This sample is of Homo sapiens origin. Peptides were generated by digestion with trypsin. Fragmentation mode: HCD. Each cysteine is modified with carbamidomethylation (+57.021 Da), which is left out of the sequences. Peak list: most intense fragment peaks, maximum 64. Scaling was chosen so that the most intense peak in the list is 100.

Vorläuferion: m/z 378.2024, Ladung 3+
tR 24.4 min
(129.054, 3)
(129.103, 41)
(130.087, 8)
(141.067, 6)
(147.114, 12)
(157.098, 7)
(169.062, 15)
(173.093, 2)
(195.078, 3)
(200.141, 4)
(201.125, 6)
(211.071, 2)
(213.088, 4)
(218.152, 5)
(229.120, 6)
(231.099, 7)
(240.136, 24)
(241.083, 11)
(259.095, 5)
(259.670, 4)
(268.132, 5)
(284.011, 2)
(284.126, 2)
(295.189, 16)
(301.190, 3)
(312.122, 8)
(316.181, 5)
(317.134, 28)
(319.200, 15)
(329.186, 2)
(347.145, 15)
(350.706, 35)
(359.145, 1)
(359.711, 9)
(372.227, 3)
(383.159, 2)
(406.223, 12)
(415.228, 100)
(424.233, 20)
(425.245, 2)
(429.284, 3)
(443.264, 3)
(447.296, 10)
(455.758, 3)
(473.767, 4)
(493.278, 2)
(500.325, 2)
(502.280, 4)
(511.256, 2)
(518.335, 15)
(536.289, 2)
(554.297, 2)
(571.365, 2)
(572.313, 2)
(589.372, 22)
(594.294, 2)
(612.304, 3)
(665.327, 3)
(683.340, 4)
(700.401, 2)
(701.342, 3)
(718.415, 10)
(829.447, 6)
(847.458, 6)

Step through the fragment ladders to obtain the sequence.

Converting the precursor at m/z 378.2024 (3+) to neutral mass gives 1131.585 Da.

Stepping through the y ions from the C-terminus, beginning from water plus a proton (19.018):
y1 147.114: +128.096 = K
y2 218.152: +71.038 = A
y3 319.200: +101.048 = T
y4 447.296: +128.096 = K
y5 518.335: +71.039 = A
y6 589.372: +71.037 = A
y7 718.415: +129.043 = E
y8 847.458: +129.043 = E
The gap from the last y ion to the whole peptide (MH+) is 285.13, which corresponds to a gap (could be E + R, or V + W, in either order)

So far the sequence reads [285.13 Da]EEAAKTAK, with masses in place of the unread parts.

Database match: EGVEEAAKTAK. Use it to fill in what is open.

285.13 = EGV (calculated 285.132)
Peptide mass: 1131.577 Da (calculated).

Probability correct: 99%
Peak labels: 129.103 [y1-H2O], 130.087 [y1-NH3], 147.114 [y1], 157.098 [int. GV], 169.062 [b2-H2O], 173.093 [int. TA], 200.141 [y2-H2O], 201.125 [y2-NH3], 218.152 [y2], 229.120 [int. VE], 231.099 [int. EE-CO], 241.083 [int. EE-H2O], 259.095 [int. EE], 259.670 [y5 2+], 268.132 [b3-H2O], 295.189 [y6 2+], 301.190 [y3-H2O], 316.181 [y9 3+], 319.200 [y3], 350.706 [y7-H2O 2+], 359.711 [y7 2+], 372.227 [int. AAKT], 415.228 [y8-H2O 2+], 424.233 [y8 2+], 429.284 [y4-H2O], 447.296 [y4], 473.767 [y9 2+], 493.278 [y10-H2O 2+], 500.325 [y5-H2O], 502.280 [y10 2+], 518.335 [y5], 571.365 [y6-H2O], 589.372 [y6], 700.401 [y7-H2O], 718.415 [y7], 829.447 [y8-H2O], 847.458 [y8]